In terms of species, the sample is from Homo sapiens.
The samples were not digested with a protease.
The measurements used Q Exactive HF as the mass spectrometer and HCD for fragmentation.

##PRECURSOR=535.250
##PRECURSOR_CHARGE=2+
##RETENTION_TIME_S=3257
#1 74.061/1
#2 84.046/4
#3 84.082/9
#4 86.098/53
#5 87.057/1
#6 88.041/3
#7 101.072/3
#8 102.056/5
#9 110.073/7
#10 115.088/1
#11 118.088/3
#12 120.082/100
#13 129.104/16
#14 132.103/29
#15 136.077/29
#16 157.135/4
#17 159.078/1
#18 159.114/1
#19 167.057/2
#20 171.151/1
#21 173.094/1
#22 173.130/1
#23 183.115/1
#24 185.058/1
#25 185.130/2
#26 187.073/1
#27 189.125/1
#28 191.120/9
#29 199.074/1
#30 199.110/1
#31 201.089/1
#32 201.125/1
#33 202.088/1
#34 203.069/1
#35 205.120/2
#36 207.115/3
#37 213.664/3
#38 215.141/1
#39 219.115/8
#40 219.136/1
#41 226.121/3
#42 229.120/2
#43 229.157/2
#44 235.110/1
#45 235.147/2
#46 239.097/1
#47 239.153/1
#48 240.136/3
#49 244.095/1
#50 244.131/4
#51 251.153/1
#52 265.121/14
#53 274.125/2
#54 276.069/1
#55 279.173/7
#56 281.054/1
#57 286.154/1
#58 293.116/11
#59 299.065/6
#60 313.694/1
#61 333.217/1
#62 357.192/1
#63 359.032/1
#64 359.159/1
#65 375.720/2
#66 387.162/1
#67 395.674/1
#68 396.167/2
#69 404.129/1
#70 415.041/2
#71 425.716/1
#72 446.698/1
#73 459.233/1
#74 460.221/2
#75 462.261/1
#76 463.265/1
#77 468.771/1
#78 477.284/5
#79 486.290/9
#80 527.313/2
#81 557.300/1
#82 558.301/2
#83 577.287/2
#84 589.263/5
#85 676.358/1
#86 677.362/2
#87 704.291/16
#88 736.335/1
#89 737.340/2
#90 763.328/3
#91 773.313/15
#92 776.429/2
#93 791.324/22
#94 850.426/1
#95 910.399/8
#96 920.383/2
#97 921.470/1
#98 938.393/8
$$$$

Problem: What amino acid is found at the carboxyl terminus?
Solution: Leucine or isoleucine [L/I].

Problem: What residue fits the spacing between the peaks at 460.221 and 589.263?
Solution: Between the peaks lies a gap of 129.042, matching glutamate (E), for which the residue mass is 129.043.

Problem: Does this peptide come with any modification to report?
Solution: None.

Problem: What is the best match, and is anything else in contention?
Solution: RESSEDSFL
P(correct): 99%

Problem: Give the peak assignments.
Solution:
* 132.103 = y1
* 279.173 = y2
* 286.154 = b2
* 460.221 = b4
* 589.263 = b5
* 704.291 = b6
* 791.324 = b7
* 396.167 = b7++
* 938.393 = b8
* 773.313 = b7-H2O
* 387.162 = b7-H2O++
* 920.383 = b8-H2O
* 763.328 = a7
* 910.399 = a8
* 185.058 = int DS-H2O
* 203.069 = int DS
* 207.115 = int SF-CO
* 235.110 = int SF
* 84.046 = imm E-H2O
* 86.098 = imm L/I
* 88.041 = imm D
* 102.056 = imm E
* 120.082 = imm F

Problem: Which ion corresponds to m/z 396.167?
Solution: That's b7++ at m/z 396.167, in other words the first 7 residues (RESSEDS), charge 2+.

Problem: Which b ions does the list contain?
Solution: b2, b4, b5, b6, b7 and b8.